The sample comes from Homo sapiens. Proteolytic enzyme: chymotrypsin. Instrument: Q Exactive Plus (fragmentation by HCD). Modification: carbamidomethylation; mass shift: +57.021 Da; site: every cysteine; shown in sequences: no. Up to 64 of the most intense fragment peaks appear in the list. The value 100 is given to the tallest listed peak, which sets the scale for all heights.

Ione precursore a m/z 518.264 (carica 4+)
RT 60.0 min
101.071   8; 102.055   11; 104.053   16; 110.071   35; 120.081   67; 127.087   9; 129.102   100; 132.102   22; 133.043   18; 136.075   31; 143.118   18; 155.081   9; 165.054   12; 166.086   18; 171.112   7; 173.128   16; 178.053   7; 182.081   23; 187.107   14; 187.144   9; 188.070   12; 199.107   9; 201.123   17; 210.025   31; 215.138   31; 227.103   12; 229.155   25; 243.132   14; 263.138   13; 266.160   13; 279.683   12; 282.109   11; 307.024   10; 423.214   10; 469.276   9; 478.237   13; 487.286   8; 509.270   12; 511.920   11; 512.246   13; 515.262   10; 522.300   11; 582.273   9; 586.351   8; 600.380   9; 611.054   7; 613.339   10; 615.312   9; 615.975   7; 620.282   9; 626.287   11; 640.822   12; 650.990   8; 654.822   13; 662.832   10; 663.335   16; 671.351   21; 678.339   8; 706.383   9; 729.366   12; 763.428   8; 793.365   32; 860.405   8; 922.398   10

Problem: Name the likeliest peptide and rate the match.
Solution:
* GIKSTVCGPESFTPDHKPL: 0.99

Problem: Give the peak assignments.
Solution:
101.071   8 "none"; 102.055   11 "imm. E"; 104.053   16 "none"; 110.071   35 "imm. H"; 120.081   67 "imm. F"; 127.087   9 "none"; 129.102   100 "none"; 132.102   22 "y1"; 133.043   18 "imm. C(cam)"; 136.075   31 "none"; 143.118   18 "a2"; 155.081   9 "none"; 165.054   12 "none"; 166.086   18 "none"; 171.112   7 "b2"; 173.128   16 "none"; 178.053   7 "none"; 182.081   23 "none"; 187.107   14 "none"; 187.144   9 "none"; 188.070   12 "none"; 199.107   9 "none"; 201.123   17 "none"; 210.025   31 "none"; 215.138   31 "none"; 227.103   12 "none"; 229.155   25 "y2"; 243.132   14 "none"; 263.138   13 "none"; 266.160   13 "none"; 279.683   12 "none"; 282.109   11 "none"; 307.024   10 "none"; 423.214   10 "y11+++"; 469.276   9 "b5-H2O"; 478.237   13 "internal PDHK"; 487.286   8 "b5"; 509.270   12 "none"; 511.920   11 "none"; 512.246   13 "none"; 515.262   10 "b10++"; 522.300   11 "none"; 582.273   9 "none"; 586.351   8 "b6"; 600.380   9 "none"; 611.054   7 "none"; 613.339   10 "none"; 615.312   9 "none"; 615.975   7 "none"; 620.282   9 "none"; 626.287   11 "none"; 640.822   12 "none"; 650.990   8 "none"; 654.822   13 "none"; 662.832   10 "y12++"; 663.335   16 "y12++ isotope"; 671.351   21 "none"; 678.339   8 "none"; 706.383   9 "y6"; 729.366   12 "b7-NH3"; 763.428   8 "none"; 793.365   32 "none"; 860.405   8 "none"; 922.398   10 "none"

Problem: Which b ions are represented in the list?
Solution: b2, b5, b6 and b10.

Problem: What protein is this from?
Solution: Sarcosine dehydrogenase, mitochondrial (SARDH, Q9UL12), residues 375 to 393.

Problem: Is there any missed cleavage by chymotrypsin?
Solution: Missed sites: 1, after F12.

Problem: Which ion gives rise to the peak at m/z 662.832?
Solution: Ion y12++ is the peak at m/z 662.832: the last 12 residues (GPESFTPDHKPL), charge 2+.